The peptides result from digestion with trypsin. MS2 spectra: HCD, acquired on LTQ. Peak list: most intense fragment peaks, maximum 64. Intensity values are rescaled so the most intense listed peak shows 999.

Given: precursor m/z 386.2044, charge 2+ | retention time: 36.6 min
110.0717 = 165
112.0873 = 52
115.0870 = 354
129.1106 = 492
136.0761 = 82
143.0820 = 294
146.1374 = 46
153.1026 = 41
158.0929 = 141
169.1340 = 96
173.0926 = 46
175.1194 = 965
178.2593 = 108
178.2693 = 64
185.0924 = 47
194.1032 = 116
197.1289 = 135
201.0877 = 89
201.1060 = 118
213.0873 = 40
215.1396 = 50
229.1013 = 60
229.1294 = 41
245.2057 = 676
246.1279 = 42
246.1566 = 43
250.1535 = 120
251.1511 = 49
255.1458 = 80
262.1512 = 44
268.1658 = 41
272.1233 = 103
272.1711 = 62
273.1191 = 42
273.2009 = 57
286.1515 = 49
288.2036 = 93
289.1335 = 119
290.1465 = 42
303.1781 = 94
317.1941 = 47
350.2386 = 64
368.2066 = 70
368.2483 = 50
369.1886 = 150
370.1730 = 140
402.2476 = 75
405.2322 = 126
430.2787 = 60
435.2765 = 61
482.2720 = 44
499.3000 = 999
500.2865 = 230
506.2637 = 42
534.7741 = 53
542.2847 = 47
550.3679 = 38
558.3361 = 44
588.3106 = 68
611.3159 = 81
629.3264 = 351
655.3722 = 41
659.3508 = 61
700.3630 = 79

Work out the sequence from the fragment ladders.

The neutral mass of the precursor (m/z 386.2044, 2+) is 770.394 Da.

Reading the y ions from the C-terminus, with water plus a proton (19.018) as the start:
y1 175.1194: +156.1016 = R
y2 290.1465: +115.0271 = D
y4 500.2865: +210.1400 = a gap that may be L/I + P (this step gives no order)
y5 629.3264: +129.0399 = E
y6 700.3630: +71.0366 = A
Mass difference, last y ion to MH+: 71.04 = A

b ions read from the N-terminal end; the starting point is a proton (1.007):
b2 143.0820: +142.0747 = tentatively A + A
b3 272.1233: +129.0413 = E

So far the sequence reads AAE<gap 210.1400>DR, with masses in place of the unread parts.

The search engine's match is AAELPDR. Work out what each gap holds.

210.1400 = LP (calculated 210.137)
The peptide's calculated mass is 770.392 Da.

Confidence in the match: 98%
Peak identities:
mz,ion
175.1194,y1
290.1465,y2
500.2865,y4
629.3264,y5
700.3630,y6
143.0820,b2
272.1233,b3
158.0929,y1-NH3
273.1191,y2-NH3
369.1886,y3-H2O
370.1730,y3-NH3
482.2720,y4-H2O
611.3159,y5-H2O
115.0870,a2
112.0873,immonium R-NH3